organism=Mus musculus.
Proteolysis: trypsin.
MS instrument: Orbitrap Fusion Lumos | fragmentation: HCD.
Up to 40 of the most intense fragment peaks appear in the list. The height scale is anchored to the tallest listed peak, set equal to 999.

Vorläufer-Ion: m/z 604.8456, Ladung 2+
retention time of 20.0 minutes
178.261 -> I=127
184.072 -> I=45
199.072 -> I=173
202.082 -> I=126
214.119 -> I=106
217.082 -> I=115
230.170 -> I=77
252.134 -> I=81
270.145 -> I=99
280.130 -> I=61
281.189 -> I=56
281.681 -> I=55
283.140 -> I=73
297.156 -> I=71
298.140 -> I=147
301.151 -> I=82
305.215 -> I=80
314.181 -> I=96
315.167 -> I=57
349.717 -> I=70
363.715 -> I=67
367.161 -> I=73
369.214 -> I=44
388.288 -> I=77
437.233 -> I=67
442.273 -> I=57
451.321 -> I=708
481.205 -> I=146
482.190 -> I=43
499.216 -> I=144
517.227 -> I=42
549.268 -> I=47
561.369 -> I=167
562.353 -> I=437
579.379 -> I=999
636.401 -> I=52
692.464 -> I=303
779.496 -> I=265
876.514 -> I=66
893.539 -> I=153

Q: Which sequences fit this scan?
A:
  ESVNSIQK(tmtpro), confident

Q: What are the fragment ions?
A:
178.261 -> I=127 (none)
184.072 -> I=45 (internal NS-H2O)
199.072 -> I=173 (b2-H2O)
202.082 -> I=126 (internal NS)
214.119 -> I=106 (internal VN)
217.082 -> I=115 (b2)
230.170 -> I=77 (none)
252.134 -> I=81 (none)
270.145 -> I=99 (none)
280.130 -> I=61 (none)
281.189 -> I=56 (none)
281.681 -> I=55 (none)
283.140 -> I=73 (internal SVN-H2O)
297.156 -> I=71 (internal NSI-H2O)
298.140 -> I=147 (b3-H2O)
301.151 -> I=82 (internal SVN)
305.215 -> I=80 (intact tag)
314.181 -> I=96 (none)
315.167 -> I=57 (internal NSI)
349.717 -> I=70 (none)
363.715 -> I=67 (none)
367.161 -> I=73 (none)
369.214 -> I=44 (none)
388.288 -> I=77 (none)
437.233 -> I=67 (none)
442.273 -> I=57 (none)
451.321 -> I=708 (y1)
481.205 -> I=146 (none)
482.190 -> I=43 (none)
499.216 -> I=144 (b5-H2O)
517.227 -> I=42 (b5)
549.268 -> I=47 (none)
561.369 -> I=167 (y2-H2O)
562.353 -> I=437 (y2-NH3)
579.379 -> I=999 (y2)
636.401 -> I=52 (none)
692.464 -> I=303 (y3)
779.496 -> I=265 (y4)
876.514 -> I=66 (y5-NH3)
893.539 -> I=153 (y5)

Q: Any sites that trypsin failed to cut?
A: None present.

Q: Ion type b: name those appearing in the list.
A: b2 and b5.